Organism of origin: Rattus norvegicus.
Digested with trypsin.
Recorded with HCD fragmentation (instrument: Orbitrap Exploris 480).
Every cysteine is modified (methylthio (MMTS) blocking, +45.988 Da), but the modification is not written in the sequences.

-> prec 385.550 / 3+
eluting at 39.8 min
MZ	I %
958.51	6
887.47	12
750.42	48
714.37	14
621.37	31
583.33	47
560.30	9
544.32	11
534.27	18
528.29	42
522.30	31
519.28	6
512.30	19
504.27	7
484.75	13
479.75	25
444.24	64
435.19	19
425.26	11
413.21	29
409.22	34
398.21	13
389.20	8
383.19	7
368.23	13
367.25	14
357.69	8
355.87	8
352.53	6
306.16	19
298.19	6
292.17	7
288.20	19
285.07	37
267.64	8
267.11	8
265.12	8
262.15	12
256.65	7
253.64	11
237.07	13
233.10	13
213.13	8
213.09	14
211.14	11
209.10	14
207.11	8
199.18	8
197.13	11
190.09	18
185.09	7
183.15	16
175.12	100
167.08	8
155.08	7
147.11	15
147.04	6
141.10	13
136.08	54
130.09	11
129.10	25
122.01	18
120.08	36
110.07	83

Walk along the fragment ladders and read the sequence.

The precursor ion at m/z 385.550 carries charge 3+, so its neutral mass is 1153.628 Da.

We read the y series from the C-terminus, starting from water plus a proton (19.018):
y1 175.12: +156.10 = R
y2 262.15: +87.03 = S
y3 409.22: +147.07 = F
y4 522.30: +113.08 = L/I
y5 621.37: +99.07 = V
y6 750.42: +129.05 = E
y7 887.47: +137.05 = H
y8 958.51: +71.04 = A
Gap from the last y ion to MH+: 196.13 = perhaps P + V (order unknown)

From the N-terminus, the b series, with one proton (1.007) as its origin:
b2 197.13: +196.12 = perhaps P + V (order unknown)
b 534.27: +337.14 = a stretch of undetermined residues

Result: (196.12 Da)AHEVLFSR, incomplete where a mass is shown. Read L as L or I.

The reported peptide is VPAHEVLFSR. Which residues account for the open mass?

- VP: calculated 196.121, observed 196.12
Whole peptide: calculated 1153.624 Da, measured 1153.628.

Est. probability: 99%
Labelled peaks: 110.07 imm. H; 120.08 imm. F; 175.12 y1; 197.13 b2; 209.10 AH internal; 262.15 y2; 267.11 HE internal; 267.64 b5^2+; 306.16 PAH internal; 352.53 y9^3+; 409.22 y3; 444.24 y7^2+; 519.28 y9-H2O^2+; 522.30 y4; 528.29 y9^2+; 534.27 b5; 621.37 y5; 750.42 y6; 887.47 y7; 958.51 y8
Probably co-isolated: CYEMASHLR (3+, m/z 385.83): 288.20 y2; 425.26 y3; 512.30 y4; 583.33 y5; 714.37 y6